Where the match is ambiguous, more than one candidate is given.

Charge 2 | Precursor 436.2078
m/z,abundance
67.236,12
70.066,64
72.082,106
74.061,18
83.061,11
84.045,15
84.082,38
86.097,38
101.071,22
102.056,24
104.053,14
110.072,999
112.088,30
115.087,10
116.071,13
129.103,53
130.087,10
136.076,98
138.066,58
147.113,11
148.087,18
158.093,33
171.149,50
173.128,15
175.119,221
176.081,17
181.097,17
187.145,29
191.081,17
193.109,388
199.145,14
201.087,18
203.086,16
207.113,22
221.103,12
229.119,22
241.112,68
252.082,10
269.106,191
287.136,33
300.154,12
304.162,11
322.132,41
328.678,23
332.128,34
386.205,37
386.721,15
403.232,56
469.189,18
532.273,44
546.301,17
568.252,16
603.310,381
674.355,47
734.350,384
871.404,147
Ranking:
1. HMAEVER	confident, 99%
Calculated mass: 870.4018 Da
Mass error: -0.8 ppm
Species: Streptomyces rimosus
Observed mass: 870.401 Da
Residues the ladder does not order: none
Assigned peaks:
72.082: imm V
84.045: imm E-H2O
102.056: imm E
104.053: imm M
110.072: imm H
112.088: imm R-NH3
158.093: y1-NH3
175.119: y1
201.087: int. AE
203.086: int. MA
229.119: int. EV
241.112: a2
269.106: b2
287.136: y2-NH3
300.154: int. AEV
304.162: y2
322.132: b3-H2O
332.128: int. MAE
386.205: y3-NH3
403.232: y3
469.189: b4
532.273: y4
568.252: b5
603.310: y5
734.350: y6
871.404: precursor

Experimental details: Source species: Streptomyces rimosus subsp. rimosus. Recorded for this sample: material: cells. Proteolysis was carried out with trypsin. Run on Q Exactive HF. Processing: isotope clusters collapsed and converted to charge 1; other peaks left as measured.